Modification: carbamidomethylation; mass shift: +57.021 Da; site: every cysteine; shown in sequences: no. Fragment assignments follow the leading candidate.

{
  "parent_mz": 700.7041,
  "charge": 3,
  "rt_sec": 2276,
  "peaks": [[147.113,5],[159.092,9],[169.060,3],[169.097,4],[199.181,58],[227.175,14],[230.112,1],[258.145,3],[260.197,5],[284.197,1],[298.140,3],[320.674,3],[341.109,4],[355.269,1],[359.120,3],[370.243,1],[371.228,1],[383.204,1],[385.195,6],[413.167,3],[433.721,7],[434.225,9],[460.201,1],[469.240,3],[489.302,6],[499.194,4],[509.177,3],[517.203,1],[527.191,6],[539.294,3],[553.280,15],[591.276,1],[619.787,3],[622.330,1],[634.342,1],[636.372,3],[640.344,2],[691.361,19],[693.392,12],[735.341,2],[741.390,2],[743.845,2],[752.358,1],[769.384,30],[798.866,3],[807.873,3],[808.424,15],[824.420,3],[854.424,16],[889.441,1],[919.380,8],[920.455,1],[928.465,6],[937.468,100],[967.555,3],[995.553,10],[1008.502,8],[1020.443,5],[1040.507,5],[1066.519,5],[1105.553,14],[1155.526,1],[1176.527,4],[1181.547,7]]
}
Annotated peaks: 147.113 y1 +K, 260.197 y2 +I, 489.302 y4 +TQ, 636.372 y5 +F, 693.392 y6 +G, 808.424 y7 +D, 937.468 y8 +E, 469.240 y8²⁺, 1008.502 y9 +A, 1105.553 y10 +P, 553.280 y10²⁺, 824.420 y15²⁺, 227.175 b2 +LI, 995.553 b9, 370.243 y3-H2O, 371.228 y3-NH3, 928.465 y17-H2O²⁺, 199.181 a2, 967.555 a9, 169.097 internal PA, 230.112 internal TQ, 258.145 internal GVT, 298.140 internal EPA, 383.204 internal PER, 413.167 internal PAED, 539.294 internal PERGV, 640.344 internal PERGVT
Candidate: LIPERGVTEPAEDGFTQIK
Confidence: very strong, 99%
Modified residues: none; Elemental formula: C93H150N24O31; Theoretical neutral mass: 2099.0899 Da; Precursor mass error: +0.3 ppm; Matched intensity: 62%; Cleavages seen: 11 of 18; Source protein: Orange carotenoid-binding protein (slr1963, P74102); Measured neutral mass: 2099.090 Da; Order taken from the database: P3-E4, R5-E9, T16-Q17

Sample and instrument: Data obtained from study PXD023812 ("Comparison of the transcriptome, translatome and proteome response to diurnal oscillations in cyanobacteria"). Sample species: Synechocystis sp. PCC 6803 substr. GT-I. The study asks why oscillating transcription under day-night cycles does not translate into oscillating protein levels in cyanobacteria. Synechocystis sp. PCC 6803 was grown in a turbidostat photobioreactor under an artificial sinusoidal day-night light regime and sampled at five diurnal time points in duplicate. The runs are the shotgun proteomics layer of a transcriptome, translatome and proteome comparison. Recorded for this sample: strain: PCC 6803 substrain GT-I; material: cells; medium: BG-11; setting: turbidostat photobioreactor, artificial day-night light regime, 7% CO2. Digest: trypsin. Instrument: Q Exactive HF (fragmentation by HCD).